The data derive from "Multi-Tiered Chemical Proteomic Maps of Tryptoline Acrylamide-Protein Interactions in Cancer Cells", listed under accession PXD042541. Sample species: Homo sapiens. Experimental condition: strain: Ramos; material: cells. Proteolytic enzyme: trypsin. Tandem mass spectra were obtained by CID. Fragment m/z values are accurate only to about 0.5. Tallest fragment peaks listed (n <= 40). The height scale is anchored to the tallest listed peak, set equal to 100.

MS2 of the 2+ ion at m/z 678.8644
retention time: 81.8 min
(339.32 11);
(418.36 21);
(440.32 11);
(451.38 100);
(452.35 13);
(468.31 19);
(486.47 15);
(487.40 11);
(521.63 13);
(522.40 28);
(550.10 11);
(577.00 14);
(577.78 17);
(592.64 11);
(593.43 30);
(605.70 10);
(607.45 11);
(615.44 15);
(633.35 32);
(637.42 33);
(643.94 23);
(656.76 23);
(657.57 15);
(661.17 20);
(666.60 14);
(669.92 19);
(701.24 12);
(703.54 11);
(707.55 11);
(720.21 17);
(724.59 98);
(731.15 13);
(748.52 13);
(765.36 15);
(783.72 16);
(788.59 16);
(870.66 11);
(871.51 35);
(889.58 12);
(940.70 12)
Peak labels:
- 451.38: y1+
- 452.35: y1+ isotope
- 468.31: b4-H2O+
- 550.10: y6++
- 633.35: b5+
- 637.42: y2+
- 669.92: precursor-H2O++
- 724.59: y3+
- 871.51: y4+
Match: EENLFSWK(+304.21) (99%)
PTMs: a TMTpro tag on K8
Chemical formula: C57[13C]7H94N12[15N]2O18
Precursor error: +7.1 ppm
Bonds covered: 5 of 7
Source protein: Coilin (COIL, P38432)
Measured neutral mass: 1355.714 Da
Residues whose order the peaks leave open: N3-L4